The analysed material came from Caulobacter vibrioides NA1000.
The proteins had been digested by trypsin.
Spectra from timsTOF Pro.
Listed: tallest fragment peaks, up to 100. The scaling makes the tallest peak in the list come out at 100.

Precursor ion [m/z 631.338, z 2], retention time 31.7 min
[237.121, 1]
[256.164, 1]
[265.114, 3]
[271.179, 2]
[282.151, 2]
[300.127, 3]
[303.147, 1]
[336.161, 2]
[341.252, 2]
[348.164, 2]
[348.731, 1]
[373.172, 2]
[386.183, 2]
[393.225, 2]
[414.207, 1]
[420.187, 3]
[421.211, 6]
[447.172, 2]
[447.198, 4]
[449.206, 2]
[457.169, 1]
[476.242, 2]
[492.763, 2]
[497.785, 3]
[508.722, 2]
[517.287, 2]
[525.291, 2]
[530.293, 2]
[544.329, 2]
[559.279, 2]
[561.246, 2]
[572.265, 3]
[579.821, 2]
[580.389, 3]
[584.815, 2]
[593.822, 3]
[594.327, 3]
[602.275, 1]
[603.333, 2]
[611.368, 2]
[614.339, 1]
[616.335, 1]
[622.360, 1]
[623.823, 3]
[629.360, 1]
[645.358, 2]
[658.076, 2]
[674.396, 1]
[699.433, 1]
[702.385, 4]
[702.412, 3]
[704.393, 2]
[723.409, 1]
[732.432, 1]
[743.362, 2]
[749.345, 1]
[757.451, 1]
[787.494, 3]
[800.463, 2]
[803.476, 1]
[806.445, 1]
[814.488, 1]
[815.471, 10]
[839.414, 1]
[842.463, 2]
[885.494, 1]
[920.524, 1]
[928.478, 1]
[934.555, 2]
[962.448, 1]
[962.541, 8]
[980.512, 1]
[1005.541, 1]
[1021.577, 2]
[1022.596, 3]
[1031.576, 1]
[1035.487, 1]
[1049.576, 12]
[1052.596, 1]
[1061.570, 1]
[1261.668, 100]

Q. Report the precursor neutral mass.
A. 1260.661 Da; that is (m/z − 1.00728) times 2.

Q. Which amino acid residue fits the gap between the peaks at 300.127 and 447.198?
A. They sit 147.071 apart, and that matches phenylalanine (F) (residue mass 147.068).

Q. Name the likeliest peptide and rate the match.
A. {"TYRPALIFSHG": "99%"}

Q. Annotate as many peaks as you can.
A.
mz,ion
300.127,y3
447.198,y4
265.114,b2
702.385,b6
815.471,b7
962.541,b8
1049.576,b9
525.291,b9++
593.822,b10++
980.512,y9-NH3
1031.576,b9-H2O
584.815,b10-H2O++
237.121,a2
393.225,a3
674.396,a6
1021.577,a9
1261.668,prec
629.360,int(PALIFS)
594.327,b10++ M+1